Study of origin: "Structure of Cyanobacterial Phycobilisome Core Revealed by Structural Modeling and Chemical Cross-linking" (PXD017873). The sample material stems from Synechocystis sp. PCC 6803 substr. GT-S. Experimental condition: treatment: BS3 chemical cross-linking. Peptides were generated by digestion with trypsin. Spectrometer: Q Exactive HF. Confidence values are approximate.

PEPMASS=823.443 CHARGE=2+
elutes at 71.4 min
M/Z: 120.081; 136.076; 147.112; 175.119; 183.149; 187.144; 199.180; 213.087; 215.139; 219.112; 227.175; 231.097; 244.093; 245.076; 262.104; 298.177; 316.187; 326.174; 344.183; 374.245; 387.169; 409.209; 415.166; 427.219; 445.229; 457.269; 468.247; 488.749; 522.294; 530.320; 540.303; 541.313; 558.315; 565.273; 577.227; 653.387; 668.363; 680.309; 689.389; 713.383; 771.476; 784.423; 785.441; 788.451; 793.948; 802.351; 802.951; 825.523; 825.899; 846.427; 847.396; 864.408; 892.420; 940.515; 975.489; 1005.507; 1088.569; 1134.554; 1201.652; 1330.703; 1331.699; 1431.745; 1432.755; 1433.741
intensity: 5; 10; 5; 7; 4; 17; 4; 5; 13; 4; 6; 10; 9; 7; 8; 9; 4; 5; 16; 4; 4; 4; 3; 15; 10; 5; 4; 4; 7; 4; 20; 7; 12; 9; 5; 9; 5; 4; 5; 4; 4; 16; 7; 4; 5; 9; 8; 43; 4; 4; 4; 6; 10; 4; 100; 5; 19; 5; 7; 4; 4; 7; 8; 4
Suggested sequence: TITELLPVVDNFER 99%
Modifications: none
Calculated mass: 1644.8723 Da
Explained intensity: 57%
Protein: Protein GrpE (grpE, Q59978)
Position in protein: 129-142
Residues whose order the peaks leave open: T1-I2, P7-D10, N11-E13
Ion assignments: 175.119 -> y1 +R; 565.273 -> y4 +NFE; 975.489 -> y8; 1088.569 -> y9 +L; 1201.652 -> y10 +L; 1330.703 -> y11 +E; 1431.745 -> y12 +T; 215.139 -> b2 +TI; 316.187 -> b3 +T; 445.229 -> b4 +E; 558.315 -> b5 +L; 298.177 -> b3-H2O; 427.219 -> b4-H2O; 540.303 -> b5-H2O; 653.387 -> b6-H2O; 187.144 -> a2; 530.320 -> a5; 199.180 -> internal-LL-CO; 213.087 -> internal-TE-H2O; 227.175 -> internal-LL; 231.097 -> internal-TE; 344.183 -> internal-ITE; 457.269 -> internal-ITEL; 120.081 -> imm(F); 1331.699 -> y11 iso1; 1432.755 -> y12 iso1